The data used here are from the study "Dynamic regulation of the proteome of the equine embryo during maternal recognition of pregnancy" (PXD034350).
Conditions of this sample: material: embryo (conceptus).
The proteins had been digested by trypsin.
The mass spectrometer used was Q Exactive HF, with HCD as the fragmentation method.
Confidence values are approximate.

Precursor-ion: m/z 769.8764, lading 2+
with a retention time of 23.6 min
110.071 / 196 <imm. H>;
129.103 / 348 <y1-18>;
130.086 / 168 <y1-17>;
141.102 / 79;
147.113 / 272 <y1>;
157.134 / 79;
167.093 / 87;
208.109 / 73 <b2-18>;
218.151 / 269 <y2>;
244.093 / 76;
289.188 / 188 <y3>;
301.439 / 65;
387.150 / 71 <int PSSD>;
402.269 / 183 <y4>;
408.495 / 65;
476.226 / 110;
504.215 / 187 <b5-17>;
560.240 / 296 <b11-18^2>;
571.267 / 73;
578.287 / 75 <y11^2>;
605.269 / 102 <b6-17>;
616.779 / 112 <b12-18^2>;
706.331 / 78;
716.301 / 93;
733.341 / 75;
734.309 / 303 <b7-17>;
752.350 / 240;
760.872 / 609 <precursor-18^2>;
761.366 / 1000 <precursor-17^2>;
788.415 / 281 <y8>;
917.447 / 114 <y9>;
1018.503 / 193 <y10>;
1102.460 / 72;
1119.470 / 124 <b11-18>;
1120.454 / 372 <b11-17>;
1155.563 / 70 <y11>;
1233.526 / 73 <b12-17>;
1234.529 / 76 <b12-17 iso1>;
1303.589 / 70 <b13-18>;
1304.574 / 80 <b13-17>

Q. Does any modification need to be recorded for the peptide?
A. No, none.

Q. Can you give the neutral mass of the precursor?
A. 1537.738 Da [(m/z − 1.00728) × 2].

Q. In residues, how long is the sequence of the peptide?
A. Residues: 15.

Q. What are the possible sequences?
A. QPSAHTEPSSDLAAK
ID confidence: very strong, 99%

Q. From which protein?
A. Ribosome-binding protein 1 (RRBP1, F7D6P8), residues 1120 to 1134.